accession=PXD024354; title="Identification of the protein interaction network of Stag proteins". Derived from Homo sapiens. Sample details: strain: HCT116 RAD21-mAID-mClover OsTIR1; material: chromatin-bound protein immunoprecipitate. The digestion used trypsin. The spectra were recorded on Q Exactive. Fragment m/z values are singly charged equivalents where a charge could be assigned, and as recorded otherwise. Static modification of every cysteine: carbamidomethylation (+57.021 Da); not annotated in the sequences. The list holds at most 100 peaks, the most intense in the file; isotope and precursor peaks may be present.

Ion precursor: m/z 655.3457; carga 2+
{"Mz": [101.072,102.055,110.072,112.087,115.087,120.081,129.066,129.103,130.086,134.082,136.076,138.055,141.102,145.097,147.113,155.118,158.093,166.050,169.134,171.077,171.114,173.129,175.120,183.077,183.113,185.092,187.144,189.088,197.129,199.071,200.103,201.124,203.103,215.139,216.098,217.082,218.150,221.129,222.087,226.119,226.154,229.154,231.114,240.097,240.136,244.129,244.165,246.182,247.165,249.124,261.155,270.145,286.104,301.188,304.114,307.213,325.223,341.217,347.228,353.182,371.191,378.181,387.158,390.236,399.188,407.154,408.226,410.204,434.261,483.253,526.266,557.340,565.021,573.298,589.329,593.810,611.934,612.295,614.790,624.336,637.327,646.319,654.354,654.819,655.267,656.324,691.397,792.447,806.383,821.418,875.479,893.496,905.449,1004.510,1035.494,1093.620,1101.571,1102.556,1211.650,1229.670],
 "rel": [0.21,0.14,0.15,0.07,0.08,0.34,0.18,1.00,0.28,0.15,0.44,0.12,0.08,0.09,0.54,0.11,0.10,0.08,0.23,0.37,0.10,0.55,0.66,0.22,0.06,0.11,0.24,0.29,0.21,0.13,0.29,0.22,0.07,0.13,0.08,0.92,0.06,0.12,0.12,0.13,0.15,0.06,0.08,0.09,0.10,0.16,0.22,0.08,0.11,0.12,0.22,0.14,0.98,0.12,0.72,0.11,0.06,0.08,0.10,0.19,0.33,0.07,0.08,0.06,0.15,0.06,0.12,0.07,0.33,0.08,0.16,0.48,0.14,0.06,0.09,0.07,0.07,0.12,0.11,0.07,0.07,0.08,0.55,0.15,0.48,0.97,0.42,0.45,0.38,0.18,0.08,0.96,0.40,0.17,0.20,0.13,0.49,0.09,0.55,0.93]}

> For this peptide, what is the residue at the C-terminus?
Lysine [K].

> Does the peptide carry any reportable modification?
No modifications to list.

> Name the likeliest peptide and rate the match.
TDSITTGTVSTVK, near certain

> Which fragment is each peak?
[(129.103, "y1-H2O"), (130.086, "y1-NH3"), (147.113, "y1"), (189.088, "a2"), (199.071, "b2-H2O"), (217.082, "b2"), (229.154, "y2-NH3"), (246.182, "y2"), (286.104, "b3-H2O"), (304.114, "b3"), (347.228, "y3"), (399.188, "b4-H2O"), (434.261, "y4"), (691.397, "y7"), (792.447, "y8"), (875.479, "y9-H2O"), (893.496, "y9"), (1093.620, "y11")]